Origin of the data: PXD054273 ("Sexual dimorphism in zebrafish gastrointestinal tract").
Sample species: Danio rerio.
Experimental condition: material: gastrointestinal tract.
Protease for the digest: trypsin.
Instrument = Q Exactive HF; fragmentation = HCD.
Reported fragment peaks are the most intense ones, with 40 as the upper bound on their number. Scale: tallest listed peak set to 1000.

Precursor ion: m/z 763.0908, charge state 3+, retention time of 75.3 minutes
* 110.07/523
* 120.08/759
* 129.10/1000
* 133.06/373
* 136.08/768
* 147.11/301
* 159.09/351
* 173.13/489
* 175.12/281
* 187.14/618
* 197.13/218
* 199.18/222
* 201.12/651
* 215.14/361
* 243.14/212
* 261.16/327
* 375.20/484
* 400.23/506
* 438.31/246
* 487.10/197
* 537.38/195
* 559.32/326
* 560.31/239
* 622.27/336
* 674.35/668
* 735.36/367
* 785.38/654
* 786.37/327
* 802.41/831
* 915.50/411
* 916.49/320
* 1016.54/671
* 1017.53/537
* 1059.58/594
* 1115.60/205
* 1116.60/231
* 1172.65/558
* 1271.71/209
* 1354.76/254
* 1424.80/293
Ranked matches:
- ISYEELKPVIVTIQDAINNK [0.99]
Modifications: none | Molecular formula: C103H171N25O33 | Calculated mass: 2286.2471 Da | Error: +1.5 ppm | Intensity explained: 70% | Backbone bonds with an ion: 14 of 19 | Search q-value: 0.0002
Peak identities: y(1)-H2O 129.10, Imm-Y 136.08, y(1) 147.11, a(2) 173.13, int. TI-CO 187.14, int. PV 197.13, b(2) 201.12, int. TI 215.14, int. EL 243.14, y(2) 261.16, y(3) 375.20, int. LKPV 438.31, y(5) 559.32, b(5) 622.27, y(6) 674.35, b(6) 735.36, y(7)-NH3 785.38, y(7) 802.41, y(8) 915.50, y(9) 1016.54, b(9) 1059.58, y(10) 1115.60, b(10) 1172.65, b(11) 1271.71, b(12)-H2O 1354.76, y(13) 1424.80